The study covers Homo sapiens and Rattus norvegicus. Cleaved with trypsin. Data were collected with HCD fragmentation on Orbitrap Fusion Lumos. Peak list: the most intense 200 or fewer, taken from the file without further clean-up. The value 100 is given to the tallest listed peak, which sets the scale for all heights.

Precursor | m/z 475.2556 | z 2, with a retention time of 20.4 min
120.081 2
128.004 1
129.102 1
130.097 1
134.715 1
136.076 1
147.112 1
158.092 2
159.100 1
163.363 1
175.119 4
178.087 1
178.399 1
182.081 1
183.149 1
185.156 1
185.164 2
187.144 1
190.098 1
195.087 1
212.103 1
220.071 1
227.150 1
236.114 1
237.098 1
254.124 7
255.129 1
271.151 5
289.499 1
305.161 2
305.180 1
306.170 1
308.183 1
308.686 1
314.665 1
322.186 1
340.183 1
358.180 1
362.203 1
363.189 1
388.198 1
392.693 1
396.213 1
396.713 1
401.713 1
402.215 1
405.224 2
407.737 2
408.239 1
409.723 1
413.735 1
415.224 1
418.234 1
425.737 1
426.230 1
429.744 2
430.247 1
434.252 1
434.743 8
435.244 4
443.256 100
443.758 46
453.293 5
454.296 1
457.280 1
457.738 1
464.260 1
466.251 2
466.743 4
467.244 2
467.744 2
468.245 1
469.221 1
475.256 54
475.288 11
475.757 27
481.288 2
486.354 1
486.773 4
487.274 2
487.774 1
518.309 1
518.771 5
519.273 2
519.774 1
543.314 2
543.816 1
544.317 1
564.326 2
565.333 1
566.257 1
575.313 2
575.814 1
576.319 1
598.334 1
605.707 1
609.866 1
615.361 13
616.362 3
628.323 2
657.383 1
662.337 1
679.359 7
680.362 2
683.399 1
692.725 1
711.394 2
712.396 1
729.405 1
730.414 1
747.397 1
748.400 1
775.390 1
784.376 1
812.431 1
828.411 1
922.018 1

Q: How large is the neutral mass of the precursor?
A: The m/z less the proton mass (1.00728), all multiplied by 2, is 948.497 Da.

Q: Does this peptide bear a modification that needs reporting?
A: Yes, oxidation on M5.

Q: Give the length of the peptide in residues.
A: Peptide length = 7 residues.

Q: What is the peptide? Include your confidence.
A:
1. NRPIM(+15.99)FR [98%]

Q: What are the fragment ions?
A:
m/z 175.119: y1
m/z 322.186: y2
m/z 469.221: y3
m/z 679.359: y5
m/z 340.183: y5^2
m/z 418.234: y6^2
m/z 271.151: b2
m/z 481.288: b4
m/z 628.323: b5
m/z 314.665: b5^2
m/z 775.390: b6
m/z 388.198: b6^2
m/z 158.092: y1-17
m/z 305.161: y2-17
m/z 405.224: y3-64
m/z 518.309: y4-64
m/z 615.361: y5-64
m/z 662.337: y5-17
m/z 308.183: y5-64^2
m/z 409.723: y6-17^2
m/z 254.124: b2-17
m/z 464.260: b4-17
m/z 564.326: b5-64
m/z 711.394: b6-64
m/z 453.293: a4
m/z 747.397: a6
m/z 443.256: p-64^2
m/z 466.251: p-18^2
m/z 466.743: p-17^2
m/z 475.256: p^2
m/z 120.081: F immonium
m/z 255.129: b2-17 iso1
m/z 443.758: p-64^2 iso1
m/z 454.296: a4 iso1
m/z 467.244: p-17^2 iso1
m/z 467.744: p-17^2 iso2
m/z 468.245: p-17^2 iso3
m/z 475.757: p^2 iso1
m/z 565.333: b5-64 iso1
m/z 616.362: y5-64 iso1
m/z 680.362: y5 iso1
m/z 712.396: b6-64 iso1
m/z 748.400: a6 iso1

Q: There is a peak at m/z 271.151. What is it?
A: Peak m/z 271.151 -> b2: the first 2 residues (NR), charge 1+.

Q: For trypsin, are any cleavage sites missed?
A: There are none.

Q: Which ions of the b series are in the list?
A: b2, b4, b5 and b6.

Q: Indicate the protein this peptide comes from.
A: Ras GTPase-activating protein-binding protein 1 (G3BP1, Q13283, Homo sapiens), residues 397 to 403 (shared; other genes: 2).